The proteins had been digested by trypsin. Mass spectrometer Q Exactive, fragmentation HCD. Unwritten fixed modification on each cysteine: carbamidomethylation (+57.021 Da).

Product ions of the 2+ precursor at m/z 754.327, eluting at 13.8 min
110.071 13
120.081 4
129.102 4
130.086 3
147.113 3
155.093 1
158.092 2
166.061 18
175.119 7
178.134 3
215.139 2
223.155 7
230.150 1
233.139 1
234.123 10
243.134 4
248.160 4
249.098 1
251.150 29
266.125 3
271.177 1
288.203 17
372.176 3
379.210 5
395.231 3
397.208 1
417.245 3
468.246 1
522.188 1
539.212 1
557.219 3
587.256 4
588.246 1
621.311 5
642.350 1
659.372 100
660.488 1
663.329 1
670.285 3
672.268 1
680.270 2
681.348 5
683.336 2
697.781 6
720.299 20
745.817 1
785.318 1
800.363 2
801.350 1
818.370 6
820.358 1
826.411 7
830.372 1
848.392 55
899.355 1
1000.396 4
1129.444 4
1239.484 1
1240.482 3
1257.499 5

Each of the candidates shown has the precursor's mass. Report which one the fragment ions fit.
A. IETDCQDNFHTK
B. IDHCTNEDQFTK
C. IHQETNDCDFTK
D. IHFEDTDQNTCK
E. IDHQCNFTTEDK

Pick C, IHQETNDCDFTK. Totals of matched b and y ions: 4 for A, 5 for B, 13 for C, 5 for D and 2 for E.

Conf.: 99%
Fragment assignments: y1 = 147.113; y2 = 248.160; y3 = 395.231; y5 = 670.285; y6 = 785.318; y7 = 899.355; y8 = 1000.396; y9 = 1129.444; y10 = 1257.499; y11++ = 697.781; b2 = 251.150; b3 = 379.210; b9++ = 557.219; y1-H2O = 129.102; y1-NH3 = 130.086; y2-H2O = 230.150; y10-H2O = 1239.484; y10-NH3 = 1240.482; b2-H2O = 233.139; b7-H2O = 820.358; b11-H2O++ = 672.268; a2 = 223.155; parent-NH3++ = 745.817; immonium H = 110.071; immonium F = 120.081